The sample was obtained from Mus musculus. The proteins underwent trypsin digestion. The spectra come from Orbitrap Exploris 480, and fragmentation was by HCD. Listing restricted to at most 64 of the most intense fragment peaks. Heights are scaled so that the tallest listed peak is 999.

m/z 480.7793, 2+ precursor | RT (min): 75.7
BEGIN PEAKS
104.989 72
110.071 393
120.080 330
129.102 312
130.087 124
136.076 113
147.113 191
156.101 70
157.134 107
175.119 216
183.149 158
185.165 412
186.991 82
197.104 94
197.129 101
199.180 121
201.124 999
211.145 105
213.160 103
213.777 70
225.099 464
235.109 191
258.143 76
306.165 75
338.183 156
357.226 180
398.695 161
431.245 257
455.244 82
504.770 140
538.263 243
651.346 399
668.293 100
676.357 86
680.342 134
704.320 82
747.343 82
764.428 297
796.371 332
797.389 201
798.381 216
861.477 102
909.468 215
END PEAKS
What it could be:
- VPLLAEYR [0.99]
Monoisotopic mass: 959.5440 Da; Error: +0.0 ppm; Explained intensity: 22%; Cleavages seen: 6 of 7; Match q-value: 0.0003; Protein: Coiled-coil domain-containing protein 22 (Ccdc22, Q9JIG7); Residues: 426-433; Neutral mass: 959.544 Da; Order not fixed by the main ion series: A5-E6
Labelled peaks: y1 +R (175.119), y2 +Y (338.183), y4 +AE (538.263), y5 +L (651.346), y6 +L (764.428), y7 +P (861.477), y7 2+ (431.245), b2 +VP (197.129), immonium Y (136.076)